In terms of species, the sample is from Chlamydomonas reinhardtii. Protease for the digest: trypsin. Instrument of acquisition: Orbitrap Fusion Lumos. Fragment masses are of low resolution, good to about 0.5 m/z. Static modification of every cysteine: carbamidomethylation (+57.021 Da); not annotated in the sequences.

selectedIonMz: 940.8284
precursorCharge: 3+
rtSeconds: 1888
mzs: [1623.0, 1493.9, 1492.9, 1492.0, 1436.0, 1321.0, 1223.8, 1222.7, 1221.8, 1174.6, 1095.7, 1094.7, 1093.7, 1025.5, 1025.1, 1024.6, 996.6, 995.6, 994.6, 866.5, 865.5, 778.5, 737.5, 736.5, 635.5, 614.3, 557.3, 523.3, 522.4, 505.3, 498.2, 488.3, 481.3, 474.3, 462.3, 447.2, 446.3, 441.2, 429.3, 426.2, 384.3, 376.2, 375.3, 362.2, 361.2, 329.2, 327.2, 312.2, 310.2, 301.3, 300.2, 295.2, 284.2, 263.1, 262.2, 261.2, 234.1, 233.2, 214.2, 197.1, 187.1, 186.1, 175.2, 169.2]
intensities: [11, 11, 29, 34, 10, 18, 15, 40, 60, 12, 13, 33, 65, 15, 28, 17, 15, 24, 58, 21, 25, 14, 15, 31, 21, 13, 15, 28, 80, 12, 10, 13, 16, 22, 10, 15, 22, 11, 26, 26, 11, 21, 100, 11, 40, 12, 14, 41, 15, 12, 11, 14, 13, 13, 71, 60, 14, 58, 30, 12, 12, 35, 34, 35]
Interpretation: IFNVLGEPVDNMGNVKVEETLPIHR (firm, 99%)
Modifications: none; Elemental formula: C125H202N34O38S; Precursor mass error: -0.2 ppm; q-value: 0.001
Explained peaks: y1 at 175.2, a2 at 233.2, b2 at 261.2, y2-NH3 at 295.2, y2 at 312.2, b3 at 375.3, b3 iso1 at 376.2, a4 at 446.3, b4 at 474.3, y13^3+ or y8^2+ at 498.2, y4-NH3 at 505.3, y4 at 522.4, y4 iso1 at 523.3, y5 at 635.5, y6 at 736.5, y6 iso1 at 737.5, y7 at 865.5, y8 at 994.6, y8 iso1 at 995.6, y18^2+ at 1024.6, y9 at 1093.7, y9 iso1 at 1094.7, y21^2+ at 1174.6, y10 at 1221.8, y10 iso1 at 1222.7, y13 at 1492.0, y13 iso1 at 1492.9, y14 at 1623.0